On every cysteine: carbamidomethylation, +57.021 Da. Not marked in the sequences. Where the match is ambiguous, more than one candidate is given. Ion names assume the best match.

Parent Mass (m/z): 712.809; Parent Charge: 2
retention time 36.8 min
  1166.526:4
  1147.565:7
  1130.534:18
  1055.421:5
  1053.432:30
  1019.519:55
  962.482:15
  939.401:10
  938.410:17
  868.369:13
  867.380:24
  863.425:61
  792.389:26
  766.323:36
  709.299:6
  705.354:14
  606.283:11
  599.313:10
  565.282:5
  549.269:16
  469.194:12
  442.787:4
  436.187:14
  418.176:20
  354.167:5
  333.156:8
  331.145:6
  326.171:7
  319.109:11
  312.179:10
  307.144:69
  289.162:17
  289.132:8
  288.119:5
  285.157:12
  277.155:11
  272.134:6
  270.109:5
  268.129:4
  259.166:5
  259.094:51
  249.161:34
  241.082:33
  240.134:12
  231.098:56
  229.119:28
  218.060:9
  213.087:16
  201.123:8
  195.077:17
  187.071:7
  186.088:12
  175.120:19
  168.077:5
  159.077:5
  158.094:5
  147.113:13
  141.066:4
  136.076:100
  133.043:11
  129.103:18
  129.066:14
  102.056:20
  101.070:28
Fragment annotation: 147.113: y1+; 307.144: y2+; 436.187: y3+; 549.269: y4+; 709.299: y5+; 766.323: y6+; 867.380: y7+; 938.410: y8+; 1053.432: y9+; 1166.526: y10+; 259.094: b2+; 129.103: y1-H2O+; 289.132: y2-H2O+; 418.176: y3-H2O+; 241.082: b2-H2O+; 354.167: b3-H2O+; 469.194: b4-H2O+; 102.056: a1+; 231.098: a2+; 270.109: internal-DAT-H2O; 288.119: internal-DAT; 319.109: internal-TGC; 331.145: internal-GCL; 133.043: imm(C(cam))
First choice: EEIDATGCLECK
ID confidence: 99%
Elemental formula: C56H93N15O24S2
Monoisotopic mass: 1423.5959 Da
Backbone bonds with an ion: 10 of 11
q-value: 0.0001
Protein match: Proline--tRNA ligase (proS, A0AA87NRP9)
Probably co-isolated: YLQGVASVSTENR, 2+, precursor 712.37. Ions: 175.120: y1+; 277.155: b2+; 289.162: y2+; 606.283: y5+; 705.354: y6+; 792.389: y7+; 863.425: y8+; 1019.519: y10+; 1147.565: y11+

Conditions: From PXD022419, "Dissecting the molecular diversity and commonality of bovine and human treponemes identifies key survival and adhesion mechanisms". Experimental condition: organism: Treponema sp. T19; material: cell pellet. Proteins were cut into peptides with trypsin. Mass spectrometer used: Q Exactive.